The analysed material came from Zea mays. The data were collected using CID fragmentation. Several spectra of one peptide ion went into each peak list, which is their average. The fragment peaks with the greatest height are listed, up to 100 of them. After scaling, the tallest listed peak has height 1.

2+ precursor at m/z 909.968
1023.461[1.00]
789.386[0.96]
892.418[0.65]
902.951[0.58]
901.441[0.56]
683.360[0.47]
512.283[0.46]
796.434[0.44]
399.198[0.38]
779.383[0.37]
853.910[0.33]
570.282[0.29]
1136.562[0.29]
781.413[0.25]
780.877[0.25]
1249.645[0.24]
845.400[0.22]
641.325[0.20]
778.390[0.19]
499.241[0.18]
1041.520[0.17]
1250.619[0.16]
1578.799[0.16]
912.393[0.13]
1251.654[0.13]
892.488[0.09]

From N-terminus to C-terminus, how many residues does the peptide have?
Its length is 15 residues.

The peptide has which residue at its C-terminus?
The residue is arginine (R).

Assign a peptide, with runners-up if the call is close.
LQQEALIMNHELHSR
Probability: 99%

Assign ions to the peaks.
399.198	y3 +HSR
512.283	y4 +L
641.325	y5 +E
778.390	y6 +H
892.418	y7 +N
1023.461	y8 +M
1136.562	y9 +I
1249.645	y10 +L
789.386	y13++ +QEA
499.241	b4
570.282	b5 +A
683.360	b6 +L
796.434	b7 +I
1041.520	b9 +MN
779.383	b13++
780.877	y13-NH3++
901.441	precursor-NH3++

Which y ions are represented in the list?
y3, y4, y5, y6, y7, y8, y9, y10 and y13.

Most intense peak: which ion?
mz=1023.461; ion=y8; description=the last 8 residues (MNHELHSR), charge 1+

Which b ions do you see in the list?
b4, b5, b6, b7, b9 and b13.